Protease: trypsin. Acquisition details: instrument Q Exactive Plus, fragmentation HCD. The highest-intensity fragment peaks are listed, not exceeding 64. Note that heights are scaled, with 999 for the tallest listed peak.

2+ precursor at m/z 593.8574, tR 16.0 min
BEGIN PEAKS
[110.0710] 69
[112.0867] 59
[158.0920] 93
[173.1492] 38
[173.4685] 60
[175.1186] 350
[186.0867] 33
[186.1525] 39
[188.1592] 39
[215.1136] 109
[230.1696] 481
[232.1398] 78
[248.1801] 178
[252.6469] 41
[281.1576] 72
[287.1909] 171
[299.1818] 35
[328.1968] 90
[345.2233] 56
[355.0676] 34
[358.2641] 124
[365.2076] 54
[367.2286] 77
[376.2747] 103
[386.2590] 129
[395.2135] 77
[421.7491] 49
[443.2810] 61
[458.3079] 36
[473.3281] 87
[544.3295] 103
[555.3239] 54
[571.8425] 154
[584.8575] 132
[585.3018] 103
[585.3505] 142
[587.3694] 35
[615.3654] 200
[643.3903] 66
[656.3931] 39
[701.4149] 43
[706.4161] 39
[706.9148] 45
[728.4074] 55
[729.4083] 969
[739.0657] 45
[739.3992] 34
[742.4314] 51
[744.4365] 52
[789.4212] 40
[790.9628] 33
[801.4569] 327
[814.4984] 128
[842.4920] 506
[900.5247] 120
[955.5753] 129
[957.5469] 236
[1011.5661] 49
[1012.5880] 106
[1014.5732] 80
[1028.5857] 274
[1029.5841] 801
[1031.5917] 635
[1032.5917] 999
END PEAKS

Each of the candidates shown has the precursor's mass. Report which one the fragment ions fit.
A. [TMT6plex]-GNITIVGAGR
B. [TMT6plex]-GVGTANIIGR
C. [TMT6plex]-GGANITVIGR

The peptide is [TMT6plex]-GVGTANIIGR (B).

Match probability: 99%
Ions assigned: 112.0867 = imm. R-NH3, 158.0920 = y1-NH3, 175.1186 = y1, 186.0867 = int(AN), 215.1136 = y2-NH3, 230.1696 = tag ion, 232.1398 = y2, 287.1909 = b1, 328.1968 = y3-NH3, 345.2233 = y3, 358.2641 = a2, 386.2590 = b2, 443.2810 = b3, 458.3079 = y4, 544.3295 = b4, 555.3239 = y5-NH3, 584.8575 = precursor-H2O++, 585.3505 = precursor-NH3++, 587.3694 = a5, 615.3654 = b5, 643.3903 = y6, 701.4149 = a6, 729.4083 = b6, 744.4365 = y7, 801.4569 = y8, 814.4984 = a7, 842.4920 = b7, 900.5247 = y9, 955.5753 = b8, 1012.5880 = b9